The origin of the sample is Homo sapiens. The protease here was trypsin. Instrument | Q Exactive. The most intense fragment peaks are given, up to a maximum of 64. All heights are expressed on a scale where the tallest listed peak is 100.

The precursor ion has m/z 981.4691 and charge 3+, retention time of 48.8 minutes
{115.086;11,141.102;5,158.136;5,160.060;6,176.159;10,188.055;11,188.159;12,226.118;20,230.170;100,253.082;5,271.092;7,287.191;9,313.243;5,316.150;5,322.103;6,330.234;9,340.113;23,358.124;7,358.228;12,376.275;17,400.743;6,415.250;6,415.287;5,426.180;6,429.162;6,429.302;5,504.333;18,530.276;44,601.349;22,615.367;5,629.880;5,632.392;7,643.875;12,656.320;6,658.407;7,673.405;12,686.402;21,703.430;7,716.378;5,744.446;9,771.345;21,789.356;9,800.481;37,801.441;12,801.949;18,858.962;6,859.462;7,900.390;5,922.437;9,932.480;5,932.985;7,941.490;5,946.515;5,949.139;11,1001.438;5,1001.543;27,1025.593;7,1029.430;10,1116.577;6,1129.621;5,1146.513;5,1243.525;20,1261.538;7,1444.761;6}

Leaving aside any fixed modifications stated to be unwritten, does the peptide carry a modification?
Yes, specifically a TMT 6/10/11-plex tag on the N-terminus, phosphorylation on S6, a TMT 6/10/11-plex tag on K13 and a TMT 6/10/11-plex tag on K20.

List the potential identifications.
(tmt)-GAGDGS(ph)DEEVDGK(tmt)ADGAEAK(tmt)PAE (0.99)

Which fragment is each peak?
316.15  y3+
673.41  y4+
744.45  y5+
1001.54  y8+
1116.58  y9+
801.44  y12++
858.96  y13++
287.19  b1+
358.23  b2+
415.25  b3+
530.28  b4+
656.32  b6-H3PO4+
771.35  b7-H3PO4+
900.39  b8-H3PO4+
1029.43  b9-H3PO4+
1243.53  b11-H3PO4+
922.44  b15-H3PO4++
330.23  a2+
601.35  internal-DGK(tmt)A
230.17  intact tag
801.95  y12++ iso1
859.46  y13++ iso1

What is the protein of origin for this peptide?
Myosin-9 (MYH9, P35579), residues 1938 to 1960.

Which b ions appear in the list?
b1, b2, b3 and b4.